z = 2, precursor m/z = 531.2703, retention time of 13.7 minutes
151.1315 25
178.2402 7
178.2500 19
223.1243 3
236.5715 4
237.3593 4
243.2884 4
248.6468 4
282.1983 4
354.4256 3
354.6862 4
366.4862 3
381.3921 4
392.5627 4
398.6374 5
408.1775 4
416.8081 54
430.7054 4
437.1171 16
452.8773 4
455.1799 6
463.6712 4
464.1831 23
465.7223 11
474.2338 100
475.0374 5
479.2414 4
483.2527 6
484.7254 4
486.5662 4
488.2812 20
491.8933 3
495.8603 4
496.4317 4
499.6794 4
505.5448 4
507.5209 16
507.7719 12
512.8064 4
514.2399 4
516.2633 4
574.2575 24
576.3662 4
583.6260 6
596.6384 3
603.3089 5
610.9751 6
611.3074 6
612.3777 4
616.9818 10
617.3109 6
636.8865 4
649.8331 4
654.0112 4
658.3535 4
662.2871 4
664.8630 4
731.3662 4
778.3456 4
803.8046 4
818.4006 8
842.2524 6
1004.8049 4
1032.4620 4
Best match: SRSQDREAL (highly likely)
Modifications: none
Error: -0.1 ppm
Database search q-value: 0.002
Organism: Homo sapiens
Residues whose order the peaks leave open: S1-R2, R6-A8
Matched peaks: 488.2812 (y4), 603.3089 (y5), 731.3662 (y6), 818.4006 (y7), 574.2575 (b5), 465.7223 (b8++), 479.2414 (y8-NH3++)

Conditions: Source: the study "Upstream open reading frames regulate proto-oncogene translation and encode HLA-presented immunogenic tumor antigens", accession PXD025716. The sample was taken from Homo sapiens. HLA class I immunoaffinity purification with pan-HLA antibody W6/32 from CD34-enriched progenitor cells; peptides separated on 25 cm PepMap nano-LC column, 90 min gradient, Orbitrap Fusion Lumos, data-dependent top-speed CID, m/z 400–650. A protease was not used on the sample before the peptides were measured. Which fragmentation method? CID.